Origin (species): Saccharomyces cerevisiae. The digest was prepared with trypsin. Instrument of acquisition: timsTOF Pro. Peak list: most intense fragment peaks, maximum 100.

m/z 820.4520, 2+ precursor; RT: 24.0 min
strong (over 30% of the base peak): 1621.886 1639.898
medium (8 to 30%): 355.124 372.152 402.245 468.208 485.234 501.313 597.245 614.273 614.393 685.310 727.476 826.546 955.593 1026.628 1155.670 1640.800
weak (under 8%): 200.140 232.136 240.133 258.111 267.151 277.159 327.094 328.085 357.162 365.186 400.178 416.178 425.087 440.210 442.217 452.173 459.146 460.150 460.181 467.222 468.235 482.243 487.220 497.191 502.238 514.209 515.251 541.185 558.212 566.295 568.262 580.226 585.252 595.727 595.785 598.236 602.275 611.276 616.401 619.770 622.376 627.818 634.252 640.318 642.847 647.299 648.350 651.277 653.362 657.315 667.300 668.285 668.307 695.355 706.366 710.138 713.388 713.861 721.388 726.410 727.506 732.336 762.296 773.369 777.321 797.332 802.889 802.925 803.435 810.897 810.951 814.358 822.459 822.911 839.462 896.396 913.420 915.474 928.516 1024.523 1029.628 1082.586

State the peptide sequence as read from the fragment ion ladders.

The neutral mass is 1638.889 Da for the 2+ precursor at m/z 820.4520.

Beginning at water plus a proton (19.018), read the y ions from the C-terminus:
y? 402.245: +383.227 = residues left unassigned
y? 501.313: +99.068 = V
y? 614.393: +113.080 = L/I
y? 727.476: +113.083 = L/I
y? 826.546: +99.070 = V
y? 955.593: +129.047 = E
y? 1026.628: +71.035 = A
y? 1155.670: +129.042 = E
Final y -> MH+: 484.23 = residues left unassigned

Reading from the N-terminal end, the b series starts at a proton (1.007):
b2 258.111: +257.104 = a gap (could be A + W, or E + Q, in either order)
b3 372.152: +114.041 = N
b4 485.234: +113.082 = L/I
b5 614.273: +129.039 = E
b6 685.310: +71.037 = A
b7 814.358: +129.048 = E
b8 913.420: +99.062 = V

Reading, N- to C-terminus: <gap 257.104>NLEAEVLLV<gap 383.227> (unresolved stretches are given as masses). Each L may be isoleucine.

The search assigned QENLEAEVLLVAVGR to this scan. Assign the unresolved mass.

The gap of 257.104 is QE, calculated 257.101.
The gap of 383.227 is AVGR, calculated 383.228.
Whole peptide: calculated 1638.894 Da, measured 1638.889.

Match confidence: near certain, 99%
Ion assignments:
y4	402.245
y5	501.313
y6	614.393
y7	727.476
y8	826.546
y9	955.593
y10	1026.628
y11	1155.670
b2	258.111
b3	372.152
b4	485.234
b5	614.273
b6	685.310
b7	814.358
b8	913.420
b3-NH3	355.124
b4-H2O	467.222
b4-NH3	468.208
b5-NH3	597.245
b6-H2O	667.300
b6-NH3	668.285
b7-NH3	797.332
b8-NH3	896.396
a6	657.315
parent	1639.898